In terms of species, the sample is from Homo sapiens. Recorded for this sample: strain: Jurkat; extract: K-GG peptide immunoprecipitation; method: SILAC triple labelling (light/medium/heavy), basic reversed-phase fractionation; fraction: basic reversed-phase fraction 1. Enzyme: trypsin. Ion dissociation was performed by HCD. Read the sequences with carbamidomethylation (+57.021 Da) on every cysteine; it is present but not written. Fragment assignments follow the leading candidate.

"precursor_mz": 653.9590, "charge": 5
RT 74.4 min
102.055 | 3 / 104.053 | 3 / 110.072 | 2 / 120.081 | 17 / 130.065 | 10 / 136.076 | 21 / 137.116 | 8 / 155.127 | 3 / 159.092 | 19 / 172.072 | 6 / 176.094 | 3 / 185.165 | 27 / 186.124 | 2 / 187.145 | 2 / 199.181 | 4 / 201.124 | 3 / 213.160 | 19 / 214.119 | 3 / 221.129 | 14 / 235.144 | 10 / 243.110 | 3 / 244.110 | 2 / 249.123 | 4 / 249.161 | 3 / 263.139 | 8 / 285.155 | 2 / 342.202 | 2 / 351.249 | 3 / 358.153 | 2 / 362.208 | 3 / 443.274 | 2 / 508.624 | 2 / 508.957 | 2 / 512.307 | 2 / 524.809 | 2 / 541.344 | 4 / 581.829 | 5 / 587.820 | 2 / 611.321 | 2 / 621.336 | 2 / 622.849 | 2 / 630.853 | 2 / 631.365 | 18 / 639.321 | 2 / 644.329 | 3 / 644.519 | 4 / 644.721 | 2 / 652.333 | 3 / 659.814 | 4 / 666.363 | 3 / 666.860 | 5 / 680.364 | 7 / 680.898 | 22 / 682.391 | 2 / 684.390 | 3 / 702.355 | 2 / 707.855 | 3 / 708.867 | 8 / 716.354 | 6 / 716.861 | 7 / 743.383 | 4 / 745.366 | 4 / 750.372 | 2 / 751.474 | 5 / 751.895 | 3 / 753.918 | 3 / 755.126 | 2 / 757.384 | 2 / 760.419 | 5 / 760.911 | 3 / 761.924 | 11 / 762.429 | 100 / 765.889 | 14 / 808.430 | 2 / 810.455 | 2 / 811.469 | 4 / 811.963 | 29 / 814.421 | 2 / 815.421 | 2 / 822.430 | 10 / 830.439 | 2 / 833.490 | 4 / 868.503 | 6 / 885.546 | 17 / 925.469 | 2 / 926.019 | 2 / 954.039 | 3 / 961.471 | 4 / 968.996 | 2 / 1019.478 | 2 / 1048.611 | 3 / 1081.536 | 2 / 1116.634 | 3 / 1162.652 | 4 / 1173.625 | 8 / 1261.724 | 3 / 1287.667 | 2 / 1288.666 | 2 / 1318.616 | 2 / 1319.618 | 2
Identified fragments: {"y7": 885.546, "y7(2+)": 443.274, "y8": 1048.611, "y8(2+)": 524.809, "y9": 1162.652, "y9(2+)": 581.829, "y10": 1261.724, "y10(2+)": 631.365, "y11(2+)": 680.898, "y12(2+)": 762.429, "y12(3+)": 508.624, "y13(2+)": 811.963, "y14(2+)": 868.503, "y16(2+)": 954.039, "b2": 213.160, "b3": 342.202, "b5": 512.307, "b8": 833.490, "b11": 1116.634, "b12": 1173.625, "b13(2+)": 680.364, "b14(2+)": 708.867, "b15(2+)": 765.889, "b16(2+)": 822.430, "y10-NH3(2+)": 622.849, "y12-NH3(2+)": 753.918, "b15-NH3(2+)": 757.384, "a2": 185.165, "internal GN": 172.072, "internal VN-CO": 186.124, "internal VN": 214.119, "internal GW": 244.110, "internal WGN": 358.153, "immonium E": 102.055, "immonium H": 110.072, "immonium Y": 136.076, "immonium W": 159.092, "y12(3+)+i": 508.957}
Candidates, best first:
1. LVEGILHAPDAGWGNLVYVVNYPKDNKRK [very high]
Modifications: none; Calculated monoisotopic mass: 3264.7408 Da; Precursor mass error: +5.5 ppm; Share of listed intensity explained: 62%; Bonds covered: 16 of 28; Taxon: Homo sapiens; Residues whose order the peaks leave open: L1-V2, G4-I5, L6-A8, P9-A11, P23-K29